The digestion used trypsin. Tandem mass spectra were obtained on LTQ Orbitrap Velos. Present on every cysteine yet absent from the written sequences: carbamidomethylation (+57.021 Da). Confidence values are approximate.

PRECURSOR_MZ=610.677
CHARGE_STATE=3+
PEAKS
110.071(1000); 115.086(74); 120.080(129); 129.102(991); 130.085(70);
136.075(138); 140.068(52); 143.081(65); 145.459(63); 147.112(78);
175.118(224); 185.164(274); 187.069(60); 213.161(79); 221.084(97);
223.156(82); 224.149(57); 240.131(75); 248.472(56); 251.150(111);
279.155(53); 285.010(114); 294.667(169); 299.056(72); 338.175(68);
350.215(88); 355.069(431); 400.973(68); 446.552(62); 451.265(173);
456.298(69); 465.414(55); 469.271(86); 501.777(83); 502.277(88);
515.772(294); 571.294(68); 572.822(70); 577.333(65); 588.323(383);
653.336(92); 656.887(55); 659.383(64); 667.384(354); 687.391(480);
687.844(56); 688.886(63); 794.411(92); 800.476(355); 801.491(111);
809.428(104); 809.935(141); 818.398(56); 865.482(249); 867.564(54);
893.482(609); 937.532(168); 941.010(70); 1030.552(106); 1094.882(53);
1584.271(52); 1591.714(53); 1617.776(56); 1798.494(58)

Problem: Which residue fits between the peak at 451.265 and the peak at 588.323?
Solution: Between the peaks lies a gap of 137.058, matching histidine (H), for which the residue mass is 137.059.

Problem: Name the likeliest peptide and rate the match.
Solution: VLSRPNPEHLVHIYR
Conf.: very high, 99%

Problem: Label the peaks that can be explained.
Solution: immonium H at 110.071; b8 at 893.482; y5 at 687.391; y4 at 588.323; y6 at 800.476; b6 at 667.384; b9²⁺ at 515.772; a2 at 185.164; a8 at 865.482; y1 at 175.118; y3 at 451.265; y4²⁺ at 294.667; y7 at 937.532; y13²⁺ 13C at 809.935; immonium Y at 136.075; internal HL at 251.150; b9 at 1030.552; y13²⁺ at 809.428; internal HLV at 350.215; y7²⁺ at 469.271; internal HL-CO at 223.156; b2 at 213.161; b4 at 456.298; y4-NH3 at 571.294

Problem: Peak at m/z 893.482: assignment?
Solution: The annotation at m/z 893.482 is b8, which stands for the first 8 residues (VLSRPNPE), charge 1+.

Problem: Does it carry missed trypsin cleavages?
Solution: Missed sites: 0.

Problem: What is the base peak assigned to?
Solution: The ion observed at m/z 110.071 is immonium H. It represents the immonium ion of histidine.

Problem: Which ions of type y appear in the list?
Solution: y1, y3, y4, y5, y6, y7 and y13.